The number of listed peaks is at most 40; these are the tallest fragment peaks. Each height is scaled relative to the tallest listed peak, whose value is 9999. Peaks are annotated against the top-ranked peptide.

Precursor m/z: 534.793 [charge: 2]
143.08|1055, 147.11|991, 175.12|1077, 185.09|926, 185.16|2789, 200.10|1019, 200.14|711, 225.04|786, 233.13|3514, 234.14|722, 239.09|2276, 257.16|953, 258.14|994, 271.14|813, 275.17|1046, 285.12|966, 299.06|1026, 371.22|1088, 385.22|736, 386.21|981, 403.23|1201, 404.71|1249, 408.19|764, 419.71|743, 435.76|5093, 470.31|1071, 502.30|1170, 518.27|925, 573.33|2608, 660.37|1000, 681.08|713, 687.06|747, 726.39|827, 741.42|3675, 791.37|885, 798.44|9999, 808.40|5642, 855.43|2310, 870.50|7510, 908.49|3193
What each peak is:
143.08 → b2
147.11 → y1
257.16 → y2-18
258.14 → y2-17
271.14 → b3
275.17 → y2
371.22 → y7^2+
385.22 → y3-18
386.21 → y3-17
403.23 → y3
408.19 → b5-17
502.30 → y4
573.33 → y5
741.42 → y7
798.44 → y8
Proposed sequence: AAQGPAAVQQK, 0.99
Modified residues: none | Calculated monoisotopic mass: 1067.5724 Da | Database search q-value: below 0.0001 | Protein: E1A-binding protein p400 (EP400, Q96L91) | Location: 2984-2994 | Organism: Homo sapiens | Measured neutral mass: 1067.571 Da

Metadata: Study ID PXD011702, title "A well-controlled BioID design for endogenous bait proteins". Origin (species): Homo sapiens. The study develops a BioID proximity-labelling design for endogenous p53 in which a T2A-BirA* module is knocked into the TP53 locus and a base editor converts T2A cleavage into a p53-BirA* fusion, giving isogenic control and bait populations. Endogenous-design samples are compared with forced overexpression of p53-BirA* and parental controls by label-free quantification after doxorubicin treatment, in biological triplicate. Recorded for this sample: strain: HCT116; material: cells; treatment: doxorubicin and biotin; dose: doxorubicin 1 µM; biotin 50 µM; time: 24 h; medium: McCoy's 5A with dialyzed FBS; extract: streptavidin enrichment of biotinylated proteins. The peptides result from digestion with trypsin. Instrument of acquisition: Q Exactive. Multiply charged fragments may be listed at their singly charged m/z, since the data were charge-deconvoluted.